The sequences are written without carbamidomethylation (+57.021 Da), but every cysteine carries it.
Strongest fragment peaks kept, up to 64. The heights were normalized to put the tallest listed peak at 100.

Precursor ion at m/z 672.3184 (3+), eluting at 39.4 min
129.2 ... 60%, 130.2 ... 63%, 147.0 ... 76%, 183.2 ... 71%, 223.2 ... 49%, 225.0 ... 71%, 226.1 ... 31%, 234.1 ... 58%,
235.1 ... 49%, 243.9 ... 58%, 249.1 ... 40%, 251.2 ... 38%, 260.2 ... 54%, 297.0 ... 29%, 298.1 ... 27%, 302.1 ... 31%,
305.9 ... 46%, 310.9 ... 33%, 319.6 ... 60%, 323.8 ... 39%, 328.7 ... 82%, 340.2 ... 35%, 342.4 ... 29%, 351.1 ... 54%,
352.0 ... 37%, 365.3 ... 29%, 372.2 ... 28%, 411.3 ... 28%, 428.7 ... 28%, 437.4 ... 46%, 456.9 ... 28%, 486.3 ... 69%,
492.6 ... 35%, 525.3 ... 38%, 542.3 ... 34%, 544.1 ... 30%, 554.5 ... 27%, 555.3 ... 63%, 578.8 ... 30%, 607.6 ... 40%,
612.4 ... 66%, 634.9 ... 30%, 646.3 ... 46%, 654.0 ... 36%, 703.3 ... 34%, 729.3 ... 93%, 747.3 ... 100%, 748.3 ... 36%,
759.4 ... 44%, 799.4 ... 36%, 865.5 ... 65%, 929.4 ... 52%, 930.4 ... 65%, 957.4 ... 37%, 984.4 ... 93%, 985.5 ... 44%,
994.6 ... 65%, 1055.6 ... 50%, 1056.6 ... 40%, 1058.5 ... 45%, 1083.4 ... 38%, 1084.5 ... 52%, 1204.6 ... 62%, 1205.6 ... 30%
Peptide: HSFNCTPIEGM(ox)LSHQLK (0.99)
Mods: oxidation on M11
Precursor error: -3.3 ppm
Bonds covered: 10 of 16
Species: Homo sapiens
Observed mass: 2013.933 Da
Order not shown by the fragments: H1-S2, C5-T6, P7-I8, G10-L12, H14-Q15
Peak annotations: y1 (147.0), b2 (225.0), y2 (260.2), b6-H2O++ (365.3), b3 (372.2), b4 (486.3), y4 (525.3), b9++ (544.1), y5 (612.4), y11++ (634.9), b5 or b11++ (646.3), b6-H2O (729.3), b6 (747.3), b6 iso1 (748.3), y8 (929.4), b8 (957.4), y9 (1058.5)

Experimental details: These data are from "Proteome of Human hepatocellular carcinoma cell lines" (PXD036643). The analysed material came from Homo sapiens. Cells lysed in T-PER with sonication, FASP trypsin digestion, high-pH reversed-phase tip fractionation into six fractions; nanoLC C18 80-min gradient on Orbitrap Fusion Lumos, DDA with HCD and ion-trap MS2. Experimental condition: run type: fraction series; strain: HCCLM3; material: cultured cells; health: hepatocellular carcinoma; medium: DMEM with 10% fetal bovine serum; extract: whole-cell lysate tryptic peptides, high-pH reversed-phase fractionated; fraction: 6. Cleavage enzyme: trypsin. How were the ions fragmented? By HCD. Fragment m/z values are accurate only to about 0.5.